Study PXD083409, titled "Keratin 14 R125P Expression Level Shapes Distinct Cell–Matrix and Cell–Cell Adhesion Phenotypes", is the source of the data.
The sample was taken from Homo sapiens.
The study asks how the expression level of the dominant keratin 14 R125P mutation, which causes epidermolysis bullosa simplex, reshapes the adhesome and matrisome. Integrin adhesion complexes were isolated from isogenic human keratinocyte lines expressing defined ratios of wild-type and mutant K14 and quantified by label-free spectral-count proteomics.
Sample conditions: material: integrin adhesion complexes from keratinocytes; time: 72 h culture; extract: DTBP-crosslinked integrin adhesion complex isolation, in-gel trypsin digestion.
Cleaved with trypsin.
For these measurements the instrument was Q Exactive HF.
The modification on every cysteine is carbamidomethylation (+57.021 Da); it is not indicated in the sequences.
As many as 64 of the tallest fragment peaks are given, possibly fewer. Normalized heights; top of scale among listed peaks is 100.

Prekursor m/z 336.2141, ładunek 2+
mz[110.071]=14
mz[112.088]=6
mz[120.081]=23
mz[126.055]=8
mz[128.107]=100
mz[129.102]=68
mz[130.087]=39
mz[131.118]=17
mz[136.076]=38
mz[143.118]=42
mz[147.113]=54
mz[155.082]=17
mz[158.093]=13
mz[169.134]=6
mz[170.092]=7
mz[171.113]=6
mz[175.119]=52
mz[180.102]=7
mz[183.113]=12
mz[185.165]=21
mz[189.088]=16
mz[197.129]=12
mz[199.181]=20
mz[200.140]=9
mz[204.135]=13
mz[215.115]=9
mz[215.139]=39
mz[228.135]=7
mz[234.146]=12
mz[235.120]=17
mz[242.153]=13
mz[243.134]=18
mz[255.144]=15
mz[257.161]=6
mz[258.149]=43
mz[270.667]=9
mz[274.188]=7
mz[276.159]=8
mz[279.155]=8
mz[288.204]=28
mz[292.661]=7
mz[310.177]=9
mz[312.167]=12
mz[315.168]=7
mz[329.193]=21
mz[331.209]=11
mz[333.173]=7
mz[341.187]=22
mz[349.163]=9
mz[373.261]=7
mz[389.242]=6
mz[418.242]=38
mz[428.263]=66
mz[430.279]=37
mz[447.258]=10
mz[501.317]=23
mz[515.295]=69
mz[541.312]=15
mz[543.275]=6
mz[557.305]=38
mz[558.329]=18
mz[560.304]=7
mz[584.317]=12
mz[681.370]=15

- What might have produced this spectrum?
  AVAVGVR
Confidence: fairly high
Competing matches: none found

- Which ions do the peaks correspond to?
  175.12 -> y1 | 274.19 -> y2 | 331.21 -> y3 | 430.28 -> y4 | 501.32 -> y5 | 171.11 -> b2 | 242.15 -> b3 | 158.09 -> y1-NH3 | 257.16 -> y2-NH3 | 143.12 -> a2 | 112.09 -> imm. R-NH3

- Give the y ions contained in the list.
  y1, y2, y3, y4 and y5.

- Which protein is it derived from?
  Isoform 2 of N-alpha-acetyltransferase 38, NatC auxiliary subunit (NAA38, Q9BRA0-2), residues 2 to 8.